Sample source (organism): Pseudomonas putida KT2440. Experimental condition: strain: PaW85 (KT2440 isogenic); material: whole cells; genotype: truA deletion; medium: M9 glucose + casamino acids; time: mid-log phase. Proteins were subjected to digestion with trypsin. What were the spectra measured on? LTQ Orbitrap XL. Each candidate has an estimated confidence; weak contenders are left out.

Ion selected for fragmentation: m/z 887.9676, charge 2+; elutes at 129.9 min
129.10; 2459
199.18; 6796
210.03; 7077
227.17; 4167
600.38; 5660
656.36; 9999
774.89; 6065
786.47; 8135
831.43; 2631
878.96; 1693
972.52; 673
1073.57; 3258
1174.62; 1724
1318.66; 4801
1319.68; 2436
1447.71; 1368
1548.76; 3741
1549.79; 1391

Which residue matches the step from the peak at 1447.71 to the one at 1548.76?
Delta = 101.05; match: threonine (T) (residue mass 101.05).

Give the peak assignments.
y5 at 600.38 | y6 at 786.47 | y8 at 972.52 | y9 at 1073.57 | y10 at 1174.62 | y12 at 1318.66 | y13 at 1447.71 | y14 at 1548.76 | y14++ at 774.89 | y15++ at 831.43 | b2 at 227.17 | y1-H2O at 129.10 | a2 at 199.18 | prec-H2O++ at 878.96

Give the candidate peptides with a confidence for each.
ILTEGSTTADWPLSRK
Confidence: 0.99

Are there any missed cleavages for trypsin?
Number missed: 1, directly after R15.

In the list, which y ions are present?
y5, y6, y8, y9, y10, y12, y13, y14 and y15.